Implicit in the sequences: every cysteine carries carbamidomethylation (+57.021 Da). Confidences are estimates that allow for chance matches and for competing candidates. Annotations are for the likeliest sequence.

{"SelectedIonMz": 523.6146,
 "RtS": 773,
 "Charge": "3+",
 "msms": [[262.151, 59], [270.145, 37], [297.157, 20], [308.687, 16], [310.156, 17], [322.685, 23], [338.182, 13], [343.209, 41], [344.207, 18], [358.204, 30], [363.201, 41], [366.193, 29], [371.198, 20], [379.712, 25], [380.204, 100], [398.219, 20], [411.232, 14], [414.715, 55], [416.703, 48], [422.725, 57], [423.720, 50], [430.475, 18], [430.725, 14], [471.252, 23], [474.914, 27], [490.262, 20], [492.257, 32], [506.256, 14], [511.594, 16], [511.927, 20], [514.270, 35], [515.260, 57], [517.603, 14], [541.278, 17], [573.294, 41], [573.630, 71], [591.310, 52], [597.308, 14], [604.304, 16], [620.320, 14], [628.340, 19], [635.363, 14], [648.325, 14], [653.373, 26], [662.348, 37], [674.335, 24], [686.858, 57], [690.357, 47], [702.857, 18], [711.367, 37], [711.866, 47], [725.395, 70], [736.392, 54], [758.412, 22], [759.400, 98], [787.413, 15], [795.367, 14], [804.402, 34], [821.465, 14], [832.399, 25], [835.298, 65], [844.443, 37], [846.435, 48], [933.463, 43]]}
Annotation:
- 322.685: b6²⁺
- 343.209: y3
- 358.204: b7²⁺
- 363.201: y7²⁺
- 422.725: b8²⁺
- 471.252: b9²⁺
- 515.260: y5
- 628.340: y6
- 686.858: y13²⁺
- 725.395: y7
- 736.392: y14²⁺
- 844.443: b8
Best hit: PVGRPHAEPLGDAPR
Certainty: 99%
Molecular formula: C68H109N23O20; Calculated monoisotopic mass: 1567.8219 Da; Precursor mass error: +0.0 ppm; Share of listed intensity explained: 24%; Cleavages seen: 8 of 14; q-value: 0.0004; Protein: DUF6484 domain-containing protein (MXAN_2094, Q1DAK1); Residues: 4-18; Precursor neutral mass: 1567.822 Da; Cleavage: one end was not made by the enzyme

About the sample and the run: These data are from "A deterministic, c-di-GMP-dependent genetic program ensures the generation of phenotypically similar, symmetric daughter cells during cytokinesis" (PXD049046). Sample from Myxococcus xanthus. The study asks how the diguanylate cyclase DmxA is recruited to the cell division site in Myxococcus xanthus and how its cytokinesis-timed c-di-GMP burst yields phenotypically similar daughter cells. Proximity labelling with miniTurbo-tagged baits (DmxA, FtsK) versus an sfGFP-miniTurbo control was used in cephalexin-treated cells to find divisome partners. The digestion used trypsin. Instrument used: Orbitrap Exploris 480. Fragmentation used: HCD.